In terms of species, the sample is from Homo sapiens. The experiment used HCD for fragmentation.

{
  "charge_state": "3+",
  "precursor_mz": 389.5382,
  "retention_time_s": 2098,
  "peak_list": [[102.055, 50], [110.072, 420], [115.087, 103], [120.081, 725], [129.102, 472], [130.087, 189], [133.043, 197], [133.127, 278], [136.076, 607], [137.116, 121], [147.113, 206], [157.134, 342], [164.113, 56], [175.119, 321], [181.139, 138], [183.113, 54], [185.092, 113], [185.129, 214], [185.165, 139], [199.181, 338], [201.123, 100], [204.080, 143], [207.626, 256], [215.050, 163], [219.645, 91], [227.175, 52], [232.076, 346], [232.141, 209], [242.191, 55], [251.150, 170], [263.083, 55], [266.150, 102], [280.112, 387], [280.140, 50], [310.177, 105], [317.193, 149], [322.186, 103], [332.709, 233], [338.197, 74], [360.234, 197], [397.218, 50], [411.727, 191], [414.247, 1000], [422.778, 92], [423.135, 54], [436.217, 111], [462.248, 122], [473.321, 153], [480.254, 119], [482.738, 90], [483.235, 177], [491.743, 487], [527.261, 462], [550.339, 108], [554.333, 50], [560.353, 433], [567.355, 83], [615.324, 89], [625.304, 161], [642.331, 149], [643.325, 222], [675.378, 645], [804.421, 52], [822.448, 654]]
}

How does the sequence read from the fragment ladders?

Precursor (3+) at m/z 389.5382: neutral mass 1165.593 Da.

y series, reading in from the C-terminus, initial value water plus a proton (19.018):
y1 175.119: +156.101 = R
y2 232.141: +57.022 = G
y3 360.234: +128.093 = K
y4 473.321: +113.087 = L/I
y5 560.353: +87.032 = S
y6 675.378: +115.025 = D
y7 822.448: +147.070 = F
The gap from the last y ion to the whole peptide (MH+) is 344.15, which corresponds to an open gap

Combined: <344.15>FDSLKGR. These steps give only the mass of each gap. L = Leu or Ile.

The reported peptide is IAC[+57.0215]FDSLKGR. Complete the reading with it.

344.15: IAC[+57.0215], 344.152 by calculation
Peptide mass: 1165.591 Da (calculated).

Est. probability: 0.99
Interpreted peaks:
immonium F	120.081
immonium C(cam)	133.043
a2	157.134
y1	175.119
b2	185.129
y2	232.141
y6++	338.197
y3	360.234
y7++	411.727
internal-C[+57.0215]FD	423.135
y4	473.321
y8-H2O++	482.738
y8++	491.743
y9++	527.261
y5	560.353
y6	675.378
y7	822.448